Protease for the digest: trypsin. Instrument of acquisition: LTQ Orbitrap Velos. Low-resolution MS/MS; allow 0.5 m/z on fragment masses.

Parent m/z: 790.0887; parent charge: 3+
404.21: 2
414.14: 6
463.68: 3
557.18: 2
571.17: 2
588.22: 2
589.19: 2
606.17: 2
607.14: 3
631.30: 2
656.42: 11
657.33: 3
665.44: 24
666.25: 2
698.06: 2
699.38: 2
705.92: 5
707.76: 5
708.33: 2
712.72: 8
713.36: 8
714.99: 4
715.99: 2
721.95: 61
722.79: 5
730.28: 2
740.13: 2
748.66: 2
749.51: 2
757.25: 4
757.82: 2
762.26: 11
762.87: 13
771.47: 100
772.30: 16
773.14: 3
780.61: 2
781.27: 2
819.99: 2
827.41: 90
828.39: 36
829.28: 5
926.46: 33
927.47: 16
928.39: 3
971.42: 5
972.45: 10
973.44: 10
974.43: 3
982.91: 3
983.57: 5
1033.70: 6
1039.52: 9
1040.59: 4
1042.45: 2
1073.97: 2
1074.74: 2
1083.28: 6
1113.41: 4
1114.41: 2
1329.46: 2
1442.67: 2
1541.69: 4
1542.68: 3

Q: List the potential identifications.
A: AQEAITHGSFASEIVPVQVTVGK
Probability correct: 99%

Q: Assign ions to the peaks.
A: 404.21 y4 | 414.14 y8(2+) | 463.68 y9(2+) | 656.42 b13-H2O(2+) | 665.44 b13(2+) | 712.72 b14-H2O(2+) | 721.95 b14(2+) | 762.26 b15-H2O(2+) | 771.47 b15(2+) | 827.41 y8 | 828.39 y8 iso1 | 926.46 y9 | 927.47 y9 iso1 | 982.91 b19(2+) | 1033.70 b20(2+) | 1039.52 y10 | 1040.59 y10 iso1 | 1042.45 b10 | 1083.28 b21(2+) | 1113.41 b11 | 1114.41 b11 iso1 | 1329.46 b13 | 1442.67 b14 | 1541.69 b15 | 1542.68 b15 iso1

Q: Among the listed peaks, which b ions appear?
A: b10, b11, b13, b14, b15, b19, b20 and b21.

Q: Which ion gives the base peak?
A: The annotation at m/z 771.47 is b15(2+), which stands for the first 15 residues (AQEAITHGSFASEIV), charge 2+.